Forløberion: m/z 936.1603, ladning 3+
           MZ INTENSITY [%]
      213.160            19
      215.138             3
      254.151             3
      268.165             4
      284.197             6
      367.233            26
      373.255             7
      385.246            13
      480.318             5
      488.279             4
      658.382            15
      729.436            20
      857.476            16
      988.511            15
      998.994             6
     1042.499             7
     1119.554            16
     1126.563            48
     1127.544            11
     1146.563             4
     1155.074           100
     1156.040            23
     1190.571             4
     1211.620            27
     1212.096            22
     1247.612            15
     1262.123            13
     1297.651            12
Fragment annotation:
y22++ 1155.074
y21++ 1126.563
y23++ 1211.620
b4-H2O 367.233
y7 729.436
b2 213.160
y10 1119.554
y8 857.476
y6 658.382
y11 1247.612
y9 988.511
b4 385.246
y24++ 1262.123
y25++ 1297.651
y19++ 1042.499
y3 373.255
b3 284.197
y18++ 998.994
b5-H2O 480.318
int IGP 268.165
y22-NH3++ 1146.563
y4 488.279
int TI 215.138
Best match: IVATIGPASSSPETLLQMMQAGLDVVR with a sodium ion in place of a proton (+21.982 Da); the site is not settled
Probability: 0.90
Measured neutral mass: 2805.459 Da

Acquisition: The sample under study is from Burkholderia sp. H5.7(2011). Recorded for this sample: strain: SRS-46; genome: SAMN08567954; material: cells; treatment: untreated (no uranium); dose: 0 µM uranium; time: 1 day; medium: 4 M medium with 0.04% yeast extract. The protein sample was treated with trypsin for digestion. Instrument | Q Exactive.